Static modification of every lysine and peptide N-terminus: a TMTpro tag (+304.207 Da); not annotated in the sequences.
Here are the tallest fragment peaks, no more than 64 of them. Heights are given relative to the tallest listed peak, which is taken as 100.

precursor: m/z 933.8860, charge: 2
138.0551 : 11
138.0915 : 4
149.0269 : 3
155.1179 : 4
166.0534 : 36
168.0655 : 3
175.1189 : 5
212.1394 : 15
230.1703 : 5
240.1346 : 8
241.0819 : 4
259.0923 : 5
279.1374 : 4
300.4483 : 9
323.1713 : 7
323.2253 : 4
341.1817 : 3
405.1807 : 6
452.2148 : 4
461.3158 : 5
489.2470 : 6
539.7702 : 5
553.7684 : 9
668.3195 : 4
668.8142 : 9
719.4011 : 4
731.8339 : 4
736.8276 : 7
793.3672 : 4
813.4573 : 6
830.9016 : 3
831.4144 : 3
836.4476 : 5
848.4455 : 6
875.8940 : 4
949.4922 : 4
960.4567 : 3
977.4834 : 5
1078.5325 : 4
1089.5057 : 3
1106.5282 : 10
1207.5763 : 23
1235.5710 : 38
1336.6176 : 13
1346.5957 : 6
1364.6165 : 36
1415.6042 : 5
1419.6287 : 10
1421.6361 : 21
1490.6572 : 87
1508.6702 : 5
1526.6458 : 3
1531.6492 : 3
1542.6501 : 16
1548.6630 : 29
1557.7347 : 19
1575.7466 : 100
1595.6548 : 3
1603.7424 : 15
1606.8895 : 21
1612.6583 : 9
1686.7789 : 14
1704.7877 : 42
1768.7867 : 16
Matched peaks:
166.05,y1
279.14,y2
405.18,y4-H3PO4
461.32,b1
553.77,b6^2
719.40,b3
831.41,b4-NH3
848.45,b4
949.49,a5
960.46,b5-NH3
977.48,b5
1078.53,a6
1089.51,b6-NH3
1106.53,b6
1207.58,a7
1235.57,b7
1336.62,a8
1346.60,b8-H2O
1364.62,b8
1421.64,b9
1490.66,b10-H3PO4
1603.74,b11-H3PO4
Best hit: REEEEEEEGS(+79.97)IM(+15.99)
Posterior probability: 99%
Could also be: nothing close
Mods: phosphorylation on S10 and oxidation on M12 | Formula: C65[13C]7H117N16[15N]2O35PS | Precursor mass error: +0.6 ppm | Explained intensity: 43% | From protein: Nexilin (NEXN, Q0ZGT2) | Location: 555-566 | Organism: Homo sapiens | Peptide ends: one end was not made by the enzyme | Order not shown by the fragments: none

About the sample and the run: The sample is from Homo sapiens. The sample: material: left ventricular myocardium. The proteins underwent trypsin digestion. Run on Q Exactive HF-X. The software merged each recognised isotope cluster into one peak at charge 1.